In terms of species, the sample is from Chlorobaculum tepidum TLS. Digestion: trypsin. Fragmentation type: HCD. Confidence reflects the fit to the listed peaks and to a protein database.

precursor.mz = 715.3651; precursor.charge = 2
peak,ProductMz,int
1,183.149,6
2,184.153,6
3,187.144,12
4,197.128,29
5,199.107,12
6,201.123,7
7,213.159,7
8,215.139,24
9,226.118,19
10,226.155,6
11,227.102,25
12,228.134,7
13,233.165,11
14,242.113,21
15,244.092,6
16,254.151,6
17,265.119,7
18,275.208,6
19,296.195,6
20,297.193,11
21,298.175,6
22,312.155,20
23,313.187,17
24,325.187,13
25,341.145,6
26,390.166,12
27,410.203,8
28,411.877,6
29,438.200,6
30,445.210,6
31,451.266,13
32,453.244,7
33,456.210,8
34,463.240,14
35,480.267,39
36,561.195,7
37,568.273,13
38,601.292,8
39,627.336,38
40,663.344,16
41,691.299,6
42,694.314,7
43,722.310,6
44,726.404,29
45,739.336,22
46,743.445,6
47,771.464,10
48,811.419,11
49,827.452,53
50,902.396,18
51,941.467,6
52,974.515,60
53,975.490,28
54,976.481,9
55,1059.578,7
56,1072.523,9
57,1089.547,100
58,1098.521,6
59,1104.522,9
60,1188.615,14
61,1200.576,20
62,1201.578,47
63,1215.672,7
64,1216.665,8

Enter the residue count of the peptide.
13 residues in total.

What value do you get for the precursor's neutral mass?
1428.716 Da [(m/z − 1.00728) × 2].

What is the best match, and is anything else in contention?
SGPVDFTVFPHAR
Match confidence: near certain, 99%
Could also be: none

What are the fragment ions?
197.13: internal PV
201.12: internal TV
242.11: b3
254.15: internal GPV
312.16: internal PVD
438.20: b5-H2O
456.21: b5
463.24: y4-NH3
480.27: y4
627.34: y5
726.40: y6
827.45: y7
974.52: y8
1072.52: y9-NH3
1089.55: y9
1188.62: y10

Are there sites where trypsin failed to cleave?
Zero missed sites.